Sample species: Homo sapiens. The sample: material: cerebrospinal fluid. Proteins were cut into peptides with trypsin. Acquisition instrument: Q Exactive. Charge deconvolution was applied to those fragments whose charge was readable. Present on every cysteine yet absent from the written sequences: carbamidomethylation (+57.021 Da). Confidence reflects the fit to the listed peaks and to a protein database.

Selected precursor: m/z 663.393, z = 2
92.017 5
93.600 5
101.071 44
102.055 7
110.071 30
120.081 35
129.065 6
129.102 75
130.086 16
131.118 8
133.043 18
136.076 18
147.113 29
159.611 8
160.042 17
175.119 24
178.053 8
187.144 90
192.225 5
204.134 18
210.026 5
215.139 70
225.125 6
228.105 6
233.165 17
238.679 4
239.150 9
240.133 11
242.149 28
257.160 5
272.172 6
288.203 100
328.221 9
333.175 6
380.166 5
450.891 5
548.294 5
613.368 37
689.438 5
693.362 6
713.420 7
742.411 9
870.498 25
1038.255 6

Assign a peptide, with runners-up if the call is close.
* TIIQKEPIDLR: very strong

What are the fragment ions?
101.07 -> imm(Q) | 102.06 -> imm(E) | 175.12 -> y1 | 187.14 -> a2 | 215.14 -> b2 | 242.15 -> int IQ | 257.16 -> int QK | 288.20 -> y2 | 328.22 -> b3 | 613.37 -> y5 | 713.42 -> b6 | 742.41 -> y6 | 870.50 -> y7

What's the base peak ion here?
The peak at m/z 288.203 comes from y2, that is, the last 2 residues (LR), charge 1+.